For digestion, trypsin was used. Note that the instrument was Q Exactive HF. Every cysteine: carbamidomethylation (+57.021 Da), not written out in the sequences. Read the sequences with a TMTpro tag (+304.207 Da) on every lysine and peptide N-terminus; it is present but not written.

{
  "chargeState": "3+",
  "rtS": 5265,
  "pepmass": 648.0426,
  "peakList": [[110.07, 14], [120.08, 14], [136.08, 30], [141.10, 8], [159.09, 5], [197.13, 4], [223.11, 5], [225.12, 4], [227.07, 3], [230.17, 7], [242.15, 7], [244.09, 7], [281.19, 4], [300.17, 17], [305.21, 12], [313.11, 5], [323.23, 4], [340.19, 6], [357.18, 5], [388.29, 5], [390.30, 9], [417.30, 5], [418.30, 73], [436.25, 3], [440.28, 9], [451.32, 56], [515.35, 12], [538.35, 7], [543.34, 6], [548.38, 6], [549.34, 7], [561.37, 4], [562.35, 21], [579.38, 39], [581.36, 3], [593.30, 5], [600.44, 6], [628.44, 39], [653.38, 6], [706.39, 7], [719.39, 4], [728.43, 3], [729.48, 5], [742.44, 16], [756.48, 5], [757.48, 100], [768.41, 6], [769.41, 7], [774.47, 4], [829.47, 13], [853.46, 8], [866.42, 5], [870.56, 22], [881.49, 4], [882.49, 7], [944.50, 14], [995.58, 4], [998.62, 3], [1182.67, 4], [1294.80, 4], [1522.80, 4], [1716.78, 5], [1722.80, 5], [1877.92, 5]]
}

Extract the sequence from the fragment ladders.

Neutral mass 1941.106 Da (precursor m/z 648.0426, 3+).

In the y series, reading runs from the C-terminus and begins at water plus a proton (19.018):
y1 451.32: +432.30 = K(+304.21)
y2 579.38: +128.06 = Q
y3 742.44: +163.06 = Y
y4 829.47: +87.03 = S
y5 944.50: +115.03 = D
How far from the last y ion to MH+? 997.61 = a gap that this step does not resolve

For the b series, read from the N-terminus and start from a proton (1.007):
b1 418.30: +417.29 = L/I with the terminal +304.21
b2 515.35: +97.05 = P
b3 628.44: +113.09 = L/I
b4 757.48: +129.04 = E
b5 870.56: +113.08 = L/I
b6 998.62: +128.06 = Q

Calculated mass 1941.107 Da; matched peptide LPIELQDSYQK. The masses do not tell L from I, so that choice is not read from the ladders.

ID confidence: 0.99
Assigned peaks: 451.32: y1, 579.38: y2, 742.44: y3, 829.47: y4, 944.50: y5, 418.30: b1, 515.35: b2, 628.44: b3, 757.48: b4, 870.56: b5, 998.62: b6, 561.37: y2-H2O, 562.35: y2-NH3, 1182.67: b8-H2O, 390.30: a1, 600.44: a3, 729.48: a4, 242.15: LQ internal, 244.09: QD internal, 340.19: PIE internal, 357.18: LQD internal, 136.08: imm Y, 305.21: intact tag